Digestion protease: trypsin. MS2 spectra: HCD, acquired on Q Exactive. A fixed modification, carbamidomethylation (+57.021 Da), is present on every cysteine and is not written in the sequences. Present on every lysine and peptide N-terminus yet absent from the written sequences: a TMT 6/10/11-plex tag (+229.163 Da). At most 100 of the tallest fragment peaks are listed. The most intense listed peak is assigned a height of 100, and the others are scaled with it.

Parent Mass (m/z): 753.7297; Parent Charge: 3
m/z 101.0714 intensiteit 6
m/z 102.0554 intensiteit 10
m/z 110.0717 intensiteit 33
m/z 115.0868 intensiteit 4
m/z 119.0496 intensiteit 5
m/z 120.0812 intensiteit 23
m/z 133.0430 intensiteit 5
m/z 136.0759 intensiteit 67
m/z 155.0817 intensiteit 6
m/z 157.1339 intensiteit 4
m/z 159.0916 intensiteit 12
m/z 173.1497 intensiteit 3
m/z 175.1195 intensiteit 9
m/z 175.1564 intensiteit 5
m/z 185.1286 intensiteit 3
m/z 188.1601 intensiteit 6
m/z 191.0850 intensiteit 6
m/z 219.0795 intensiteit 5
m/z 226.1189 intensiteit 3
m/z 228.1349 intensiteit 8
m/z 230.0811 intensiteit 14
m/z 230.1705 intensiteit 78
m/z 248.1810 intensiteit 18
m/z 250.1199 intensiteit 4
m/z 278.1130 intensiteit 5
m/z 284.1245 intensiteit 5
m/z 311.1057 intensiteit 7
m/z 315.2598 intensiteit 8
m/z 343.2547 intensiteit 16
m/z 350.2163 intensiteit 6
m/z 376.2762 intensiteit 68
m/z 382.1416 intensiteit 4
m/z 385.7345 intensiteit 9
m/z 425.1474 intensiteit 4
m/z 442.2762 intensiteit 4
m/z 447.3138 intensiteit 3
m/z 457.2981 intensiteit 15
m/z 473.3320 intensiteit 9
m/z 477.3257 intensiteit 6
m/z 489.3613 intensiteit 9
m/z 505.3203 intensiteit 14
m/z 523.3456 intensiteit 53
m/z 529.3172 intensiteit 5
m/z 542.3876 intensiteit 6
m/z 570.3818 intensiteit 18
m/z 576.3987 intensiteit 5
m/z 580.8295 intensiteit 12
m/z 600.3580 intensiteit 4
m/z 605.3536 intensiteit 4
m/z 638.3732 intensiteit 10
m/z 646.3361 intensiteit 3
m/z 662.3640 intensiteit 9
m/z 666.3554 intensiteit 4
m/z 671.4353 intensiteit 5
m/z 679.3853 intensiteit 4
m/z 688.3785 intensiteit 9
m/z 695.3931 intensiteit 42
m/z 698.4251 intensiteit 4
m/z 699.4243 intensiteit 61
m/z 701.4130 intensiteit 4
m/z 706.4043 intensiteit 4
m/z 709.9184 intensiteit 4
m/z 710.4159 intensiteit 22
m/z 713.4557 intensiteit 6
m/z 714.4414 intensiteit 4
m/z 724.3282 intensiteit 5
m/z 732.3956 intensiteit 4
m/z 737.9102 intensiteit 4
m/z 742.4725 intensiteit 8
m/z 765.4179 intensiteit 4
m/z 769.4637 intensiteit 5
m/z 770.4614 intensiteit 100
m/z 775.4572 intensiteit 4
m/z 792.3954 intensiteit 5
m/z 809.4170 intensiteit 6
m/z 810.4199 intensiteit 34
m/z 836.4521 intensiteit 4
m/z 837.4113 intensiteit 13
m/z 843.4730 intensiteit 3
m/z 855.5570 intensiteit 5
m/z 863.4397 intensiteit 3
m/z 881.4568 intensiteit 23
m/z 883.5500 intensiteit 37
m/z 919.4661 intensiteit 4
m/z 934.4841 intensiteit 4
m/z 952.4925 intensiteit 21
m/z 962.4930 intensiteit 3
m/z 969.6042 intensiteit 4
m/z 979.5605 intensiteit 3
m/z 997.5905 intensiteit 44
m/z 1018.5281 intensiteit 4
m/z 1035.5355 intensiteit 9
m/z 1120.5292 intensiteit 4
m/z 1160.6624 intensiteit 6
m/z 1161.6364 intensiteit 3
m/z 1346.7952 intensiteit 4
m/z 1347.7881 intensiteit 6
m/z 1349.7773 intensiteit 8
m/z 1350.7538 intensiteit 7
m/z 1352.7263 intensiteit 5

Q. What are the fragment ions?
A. 102.06 Imm-E; 120.08 Imm-F; 136.08 Imm-Y; 157.13 AI-CO internal; 185.13 AI internal; 191.09 M(+15.99)A-CO internal; 219.08 M(+15.99)A internal; 228.13 NL internal; 230.17 tag ion; 250.12 NY-CO internal; 278.11 NY internal; 311.11 YM(+15.99) internal; 315.26 a1; 343.25 b1; 376.28 y1; 382.14 YM(+15.99)A internal; 425.15 NYM(+15.99) internal; 457.30 b2; 523.35 y2; 542.39 a3; 570.38 b3; 638.37 y3; 695.39 y4; 699.42 b4; 732.40 prec-CH4SO 3+; 770.46 b5; 810.42 y5; 855.56 a6; 863.44 y6-H2O; 881.46 y6; 883.55 b6; 934.48 y7-H2O; 952.49 y7; 997.59 b7; 1035.54 y8-CH4SO; 1160.66 b8

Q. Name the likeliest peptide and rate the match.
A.
  LNLEAINYM(+15.99)AADGDFK: 0.99

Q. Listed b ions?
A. b1, b2, b3, b4, b5, b6, b7 and b8.

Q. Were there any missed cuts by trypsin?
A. Missed cleavages: none.

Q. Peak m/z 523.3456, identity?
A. The signal at m/z 523.3456 corresponds to y2, namely the last 2 residues (FK), charge 1+.